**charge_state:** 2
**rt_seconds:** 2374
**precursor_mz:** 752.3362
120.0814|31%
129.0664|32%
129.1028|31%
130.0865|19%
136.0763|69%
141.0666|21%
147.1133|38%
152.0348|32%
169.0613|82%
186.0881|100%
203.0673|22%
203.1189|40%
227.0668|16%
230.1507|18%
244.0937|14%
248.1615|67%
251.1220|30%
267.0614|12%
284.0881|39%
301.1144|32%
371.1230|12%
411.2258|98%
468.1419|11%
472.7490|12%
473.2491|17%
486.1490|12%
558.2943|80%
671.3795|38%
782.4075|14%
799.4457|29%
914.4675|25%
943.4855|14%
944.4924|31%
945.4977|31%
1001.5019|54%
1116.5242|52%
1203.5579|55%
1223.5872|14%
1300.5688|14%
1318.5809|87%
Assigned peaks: 120.0814 imm. F, 129.1028 y1-H2O, 130.0865 y1-NH3, 136.0763 imm. Y, 147.1133 y1, 169.0613 b2-NH3, 186.0881 b2, 203.0673 internal DS, 230.1507 y2-H2O, 244.0937 internal QD, 248.1615 y2, 284.0881 b3-NH3, 301.1144 b3, 371.1230 b4-NH3, 411.2258 y3, 486.1490 b5-NH3, 558.2943 y4, 671.3795 y5, 782.4075 y6-NH3, 799.4457 y6, 914.4675 y7, 1001.5019 y8, 1116.5242 y9, 1203.5579 y10, 1300.5688 y11-H2O, 1318.5809 y11
Sequences that fit: {"GQDSDSDQLFYTK": "99%"}
PTMs: none; Molecular formula: C64H94N16O26; Protein's organism: Homo sapiens; Observed mass: 1502.658 Da

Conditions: This sample is of Homo sapiens origin. MS/MS fragmentation: HCD.